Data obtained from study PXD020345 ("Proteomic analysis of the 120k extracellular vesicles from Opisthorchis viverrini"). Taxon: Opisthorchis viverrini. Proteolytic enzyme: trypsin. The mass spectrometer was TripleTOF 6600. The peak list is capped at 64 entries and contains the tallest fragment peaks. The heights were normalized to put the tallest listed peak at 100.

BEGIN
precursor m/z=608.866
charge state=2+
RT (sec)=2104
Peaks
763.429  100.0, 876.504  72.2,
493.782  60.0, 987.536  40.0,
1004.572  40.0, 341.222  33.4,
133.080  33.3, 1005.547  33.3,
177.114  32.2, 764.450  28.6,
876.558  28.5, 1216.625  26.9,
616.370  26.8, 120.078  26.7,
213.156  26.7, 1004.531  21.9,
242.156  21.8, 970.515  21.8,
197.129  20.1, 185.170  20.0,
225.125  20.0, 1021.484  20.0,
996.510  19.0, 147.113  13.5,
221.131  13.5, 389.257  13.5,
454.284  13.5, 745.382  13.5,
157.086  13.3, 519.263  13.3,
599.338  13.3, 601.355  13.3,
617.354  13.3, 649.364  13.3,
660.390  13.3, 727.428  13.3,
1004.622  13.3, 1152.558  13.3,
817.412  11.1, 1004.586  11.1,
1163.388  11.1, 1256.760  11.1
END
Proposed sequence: VLQIFNIELK
Estimated confidence: 0.99
Modified residues: none
Elemental formula: C58H97N13O15
Calculated monoisotopic mass: 1215.7227 Da
Intensity explained: 49%
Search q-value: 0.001
Identified fragments: 120.078 immonium F, 147.113 y1, 185.170 a2, 213.156 b2, 341.222 b3, 454.284 b4, 493.782 y8-H2O++, 599.338 y5-NH3, 601.355 b5, 616.370 y5, 763.429 y6, 876.504 y7, 987.536 y8-NH3, 1004.572 y8